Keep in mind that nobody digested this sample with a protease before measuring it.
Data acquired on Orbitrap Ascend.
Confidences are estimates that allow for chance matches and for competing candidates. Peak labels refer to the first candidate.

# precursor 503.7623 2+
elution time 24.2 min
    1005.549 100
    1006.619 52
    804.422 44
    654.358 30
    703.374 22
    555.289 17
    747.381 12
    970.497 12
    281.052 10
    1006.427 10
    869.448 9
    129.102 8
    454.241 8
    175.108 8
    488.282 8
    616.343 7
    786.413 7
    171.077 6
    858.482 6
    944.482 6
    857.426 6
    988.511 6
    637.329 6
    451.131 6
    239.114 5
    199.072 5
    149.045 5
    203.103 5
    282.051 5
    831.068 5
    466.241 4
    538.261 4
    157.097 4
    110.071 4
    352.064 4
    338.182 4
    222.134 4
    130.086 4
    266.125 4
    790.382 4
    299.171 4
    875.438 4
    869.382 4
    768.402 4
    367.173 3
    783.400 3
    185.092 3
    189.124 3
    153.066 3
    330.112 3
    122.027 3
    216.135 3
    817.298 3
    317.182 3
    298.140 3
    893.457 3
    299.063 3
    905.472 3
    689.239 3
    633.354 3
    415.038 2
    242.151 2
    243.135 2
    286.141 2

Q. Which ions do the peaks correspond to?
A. 175.11 [a2] | 185.09 [b2-18] | 203.10 [b2] | 243.14 [y2-18] | 286.14 [b3-18] | 488.28 [y4] | 616.34 [y5] | 703.37 [y6] | 786.41 [y7-18] | 804.42 [y7] | 905.47 [y8]

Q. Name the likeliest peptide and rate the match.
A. {"TTTSQAREL": "99%"}